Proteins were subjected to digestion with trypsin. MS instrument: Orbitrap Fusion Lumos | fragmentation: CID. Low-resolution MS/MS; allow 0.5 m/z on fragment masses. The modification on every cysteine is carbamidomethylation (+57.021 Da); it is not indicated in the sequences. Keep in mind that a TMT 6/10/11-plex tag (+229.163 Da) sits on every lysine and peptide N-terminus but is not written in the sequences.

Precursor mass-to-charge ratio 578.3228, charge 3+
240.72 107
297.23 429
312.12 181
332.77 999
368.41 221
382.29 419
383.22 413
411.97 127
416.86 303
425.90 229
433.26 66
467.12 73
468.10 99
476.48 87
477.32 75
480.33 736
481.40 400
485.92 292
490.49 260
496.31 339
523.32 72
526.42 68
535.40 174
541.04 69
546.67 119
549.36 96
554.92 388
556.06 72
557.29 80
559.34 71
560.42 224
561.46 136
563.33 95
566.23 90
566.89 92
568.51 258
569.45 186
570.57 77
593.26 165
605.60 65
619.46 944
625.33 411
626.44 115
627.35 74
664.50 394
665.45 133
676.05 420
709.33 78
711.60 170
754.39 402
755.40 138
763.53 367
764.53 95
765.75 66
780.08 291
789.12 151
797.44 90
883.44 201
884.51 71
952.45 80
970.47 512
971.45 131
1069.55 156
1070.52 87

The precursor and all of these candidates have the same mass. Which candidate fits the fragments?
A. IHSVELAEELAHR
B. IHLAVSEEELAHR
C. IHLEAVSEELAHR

B. The matched b and y ions number 15 for A, 27 for B and 17 for C.

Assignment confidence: 99%
Ion assignments: 240.72 -> b2 2+ | 297.23 -> b3 2+ | 312.12 -> y2 | 332.77 -> b4 2+ | 382.29 -> b5 2+ | 383.22 -> y3 | 416.86 -> b6-H2O 2+ | 425.90 -> b6 2+ | 433.26 -> y7-H2O 2+ | 480.33 -> b2 | 485.92 -> y8 2+ | 490.49 -> b7 2+ | 496.31 -> y4 | 526.42 -> y9-H2O 2+ | 535.40 -> y9 2+ | 554.92 -> b8 2+ | 593.26 -> b3 | 619.46 -> b9 2+ | 625.33 -> y5 | 626.44 -> y5 iso1 | 664.50 -> b4 | 665.45 -> b4 iso1 | 676.05 -> b10 2+ | 711.60 -> b11 2+ | 754.39 -> y6 | 755.40 -> y6 iso1 | 763.53 -> b5 | 764.53 -> b5 iso1 | 780.08 -> b12 2+ | 883.44 -> y7 | 884.51 -> y7 iso1 | 952.45 -> y8-H2O | 970.47 -> y8 | 971.45 -> y8 iso1 | 1069.55 -> y9 | 1070.52 -> y9 iso1